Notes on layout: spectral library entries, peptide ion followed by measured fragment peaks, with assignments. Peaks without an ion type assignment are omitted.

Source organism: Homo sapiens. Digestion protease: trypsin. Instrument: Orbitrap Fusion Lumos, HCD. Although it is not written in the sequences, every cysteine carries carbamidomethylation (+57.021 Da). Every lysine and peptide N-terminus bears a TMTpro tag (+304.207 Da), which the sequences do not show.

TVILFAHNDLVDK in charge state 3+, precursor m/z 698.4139
110.071 638 H immonium
120.081 360 F immonium
209.103 73 internal AH
252.109 108 internal HN
305.214 146 tag ion
343.161 49 internal NDL
367.136 130 internal HND
406.262 132 b1
438.173 66 internal AHND
451.320 710 y1
487.320 52 b2-H2O
505.331 311 b2
543.835 130 b7++
566.347 669 y2
572.818 190 y7++
600.856 228 b8++
608.336 49 y8++
618.414 744 b3
649.858 83 b9-NH3++
658.370 936 b9++
665.415 499 y3
692.405 79 prec-H2O+++
692.738 148 prec-NH3+++
714.911 179 b10++
731.499 999 b4
764.447 57 b11++
778.499 284 y4
821.959 96 b12++
850.571 96 a5
878.567 599 b5
893.525 318 y5
949.604 820 b6
990.540 64 y6-NH3
1007.569 443 y6
1144.628 155 y7
1215.664 75 y8
Estimated probability: 99%

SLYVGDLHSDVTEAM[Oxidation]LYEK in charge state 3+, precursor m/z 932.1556
110.071 336 H immonium
251.150 59 internal LH
305.214 100 tag ion
340.125 81 internal HSD
392.246 99 b1
451.320 373 y1
505.330 113 b2
562.352 52 y2-H2O
580.362 362 y2
595.330 261 b8++
638.845 177 b9++
668.393 313 b3
687.354 188 b10-H2O++
696.359 999 b10++
736.888 47 b11-H2O++
743.424 523 y3
745.892 377 b11++
767.461 191 b4
787.411 258 b12-H2O++
796.416 141 b12++
824.483 53 b5
851.932 167 b13-H2O++
856.508 308 y4
860.937 312 b13++
887.454 101 b14-H2O++
896.456 392 b14++
910.820 100 prec-CH4SO+++
926.149 49 prec-H2O+++
939.509 898 b6
960.969 42 b15-H2O++
969.973 152 b15++
1003.543 133 y5
1010.581 211 y6-CH4SO
1024.596 51 a7
1052.591 620 b7
1074.578 126 y6
1139.623 113 y7-CH4SO
1189.649 95 b8
1203.622 77 y7
1240.670 228 y8-CH4SO
1304.669 131 y8
1339.736 54 y9-CH4SO
1391.704 48 b10
1454.764 44 y10-CH4SO
1541.797 76 y11-CH4SO
1605.789 49 y11
Estimated probability: 99%